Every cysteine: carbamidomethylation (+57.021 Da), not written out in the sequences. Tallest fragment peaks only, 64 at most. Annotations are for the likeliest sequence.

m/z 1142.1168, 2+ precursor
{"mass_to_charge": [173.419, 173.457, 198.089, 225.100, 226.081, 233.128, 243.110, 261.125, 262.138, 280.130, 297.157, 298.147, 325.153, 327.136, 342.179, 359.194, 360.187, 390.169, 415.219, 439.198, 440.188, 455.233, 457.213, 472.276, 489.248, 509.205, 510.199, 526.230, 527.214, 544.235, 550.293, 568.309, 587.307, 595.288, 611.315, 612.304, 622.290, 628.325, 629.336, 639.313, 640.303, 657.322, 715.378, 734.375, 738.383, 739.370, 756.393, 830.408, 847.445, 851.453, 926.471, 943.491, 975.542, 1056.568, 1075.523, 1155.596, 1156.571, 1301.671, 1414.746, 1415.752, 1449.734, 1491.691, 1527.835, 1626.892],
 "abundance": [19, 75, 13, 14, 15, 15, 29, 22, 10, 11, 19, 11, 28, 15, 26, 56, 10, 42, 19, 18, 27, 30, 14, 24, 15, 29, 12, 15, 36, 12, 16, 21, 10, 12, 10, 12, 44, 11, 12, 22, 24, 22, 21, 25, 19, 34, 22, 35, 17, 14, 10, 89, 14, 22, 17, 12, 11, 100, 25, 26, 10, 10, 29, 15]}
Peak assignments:
m/z 1301.671: y11
m/z 359.194: y3
m/z 527.214: b5-NH3
m/z 739.370: b7-NH3
m/z 1527.835: y13
m/z 243.110: b2
m/z 325.153: b3-NH3
m/z 1415.752: y12 isotope
m/z 342.179: b3
m/z 734.375: y6
m/z 1414.746: y12
m/z 640.303: b6-NH3
m/z 472.276: y4
m/z 657.322: b6
m/z 756.393: b7
m/z 639.313: b6-H2O
m/z 568.309: int(PNDKL)
m/z 715.378: int(PNDKLF)
m/z 415.219: int(VDSL)
m/z 738.383: b7-H2O
m/z 439.198: b4-H2O
m/z 847.445: y7
m/z 226.081: b2-NH3
m/z 1626.892: y14
m/z 526.230: b5-H2O
m/z 225.100: b2-H2O
m/z 975.542: y8
m/z 851.453: b8-H2O
m/z 457.213: b4
m/z 544.235: b5
m/z 587.307: y5
m/z 262.138: y2
Best candidate: QNVDSLVIIPNDKLFDLPDK (near certain)
Modified residues: none
Elemental formula: C103H167N25O33
Monoisotopic mass: 2282.2158 Da
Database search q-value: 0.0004
From protein: Cell division protein FtsZ (ftsZ, D5RBA6)
Position in protein: 153-172
Taxon: Fusobacterium nucleatum
Neutral mass: 2282.219 Da
Residues whose order the peaks leave open: Q1-N2, P10-D12, D19-K20

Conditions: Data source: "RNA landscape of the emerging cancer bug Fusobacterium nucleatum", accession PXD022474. The biological source of the sample is Fusobacterium nucleatum subsp. nucleatum ATCC 23726. Recorded for this sample: strain: ATCC 23726. Protein cleavage by trypsin. Instrument: Orbitrap Fusion, HCD.